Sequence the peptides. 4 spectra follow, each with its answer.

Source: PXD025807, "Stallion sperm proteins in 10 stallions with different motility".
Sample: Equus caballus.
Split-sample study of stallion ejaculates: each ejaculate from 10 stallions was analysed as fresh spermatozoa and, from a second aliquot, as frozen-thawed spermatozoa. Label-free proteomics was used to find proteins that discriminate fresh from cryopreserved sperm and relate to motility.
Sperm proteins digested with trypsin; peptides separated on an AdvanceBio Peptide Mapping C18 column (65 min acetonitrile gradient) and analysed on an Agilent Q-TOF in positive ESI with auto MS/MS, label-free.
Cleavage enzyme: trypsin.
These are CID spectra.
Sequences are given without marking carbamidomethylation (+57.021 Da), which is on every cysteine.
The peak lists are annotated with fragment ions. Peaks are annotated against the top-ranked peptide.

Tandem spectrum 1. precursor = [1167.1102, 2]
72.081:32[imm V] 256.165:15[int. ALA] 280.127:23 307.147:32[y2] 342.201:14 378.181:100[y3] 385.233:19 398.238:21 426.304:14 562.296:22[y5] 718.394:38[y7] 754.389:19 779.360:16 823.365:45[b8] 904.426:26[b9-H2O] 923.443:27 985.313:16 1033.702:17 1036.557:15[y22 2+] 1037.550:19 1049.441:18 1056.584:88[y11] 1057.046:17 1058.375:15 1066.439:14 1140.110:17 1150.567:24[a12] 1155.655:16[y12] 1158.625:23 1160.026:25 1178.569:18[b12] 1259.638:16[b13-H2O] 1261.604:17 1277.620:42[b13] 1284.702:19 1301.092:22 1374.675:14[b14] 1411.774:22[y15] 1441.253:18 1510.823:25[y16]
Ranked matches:
1) NFYGGNGIVGAQVPLGAGVALACK - 90%
Molecular formula: C104H165N29O30S; Precursor error: +2.6 ppm; Intensity explained: 59%; Cleavages seen: 10 of 23; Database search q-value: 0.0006

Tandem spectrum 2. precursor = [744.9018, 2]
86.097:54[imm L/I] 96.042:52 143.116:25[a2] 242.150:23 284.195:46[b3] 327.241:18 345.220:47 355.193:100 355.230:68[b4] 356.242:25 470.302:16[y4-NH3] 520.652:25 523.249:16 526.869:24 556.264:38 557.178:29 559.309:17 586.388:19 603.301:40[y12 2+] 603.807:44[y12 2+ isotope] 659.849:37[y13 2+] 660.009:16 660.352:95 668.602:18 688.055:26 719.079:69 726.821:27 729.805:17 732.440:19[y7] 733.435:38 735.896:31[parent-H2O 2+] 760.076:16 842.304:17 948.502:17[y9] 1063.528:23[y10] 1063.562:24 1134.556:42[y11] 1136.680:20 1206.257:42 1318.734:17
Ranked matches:
1) GILAADESTGSIAKR - 90%
Molecular formula: C62H109N19O23; Precursor error: -3.6 ppm; Intensity explained: 35%; Cleavages seen: 6 of 14; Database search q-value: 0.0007

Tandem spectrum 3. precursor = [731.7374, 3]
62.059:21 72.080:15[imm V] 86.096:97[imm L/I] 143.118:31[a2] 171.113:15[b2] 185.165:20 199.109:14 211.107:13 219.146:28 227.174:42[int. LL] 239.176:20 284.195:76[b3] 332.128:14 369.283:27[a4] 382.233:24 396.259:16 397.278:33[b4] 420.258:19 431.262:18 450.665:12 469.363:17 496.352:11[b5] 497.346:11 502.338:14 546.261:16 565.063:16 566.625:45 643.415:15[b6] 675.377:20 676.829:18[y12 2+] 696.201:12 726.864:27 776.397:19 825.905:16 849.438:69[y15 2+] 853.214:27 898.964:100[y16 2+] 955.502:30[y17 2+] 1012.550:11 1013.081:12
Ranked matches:
1) GLLLVFVVDSADHNRLPEAK - 90%
Molecular formula: C99H161N27O29; Precursor error: -2.3 ppm; Intensity explained: 55%; Cleavages seen: 6 of 19; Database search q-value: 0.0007

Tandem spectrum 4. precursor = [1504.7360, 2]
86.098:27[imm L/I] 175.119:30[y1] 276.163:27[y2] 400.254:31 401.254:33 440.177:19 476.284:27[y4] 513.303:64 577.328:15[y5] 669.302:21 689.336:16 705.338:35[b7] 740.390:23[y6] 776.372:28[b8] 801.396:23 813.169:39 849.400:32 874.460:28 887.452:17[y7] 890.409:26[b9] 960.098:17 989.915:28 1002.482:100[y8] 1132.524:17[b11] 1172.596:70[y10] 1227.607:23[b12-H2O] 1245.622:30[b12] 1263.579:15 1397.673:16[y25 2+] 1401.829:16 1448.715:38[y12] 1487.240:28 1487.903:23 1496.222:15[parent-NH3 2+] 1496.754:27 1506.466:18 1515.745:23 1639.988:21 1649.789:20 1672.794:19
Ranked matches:
1) TLSSSTQANLEIDSLFEGIDFYTSITR - 99%
Molecular formula: C132H206N32O48; Precursor error: -2.9 ppm; Intensity explained: 50%; Cleavages seen: 15 of 26; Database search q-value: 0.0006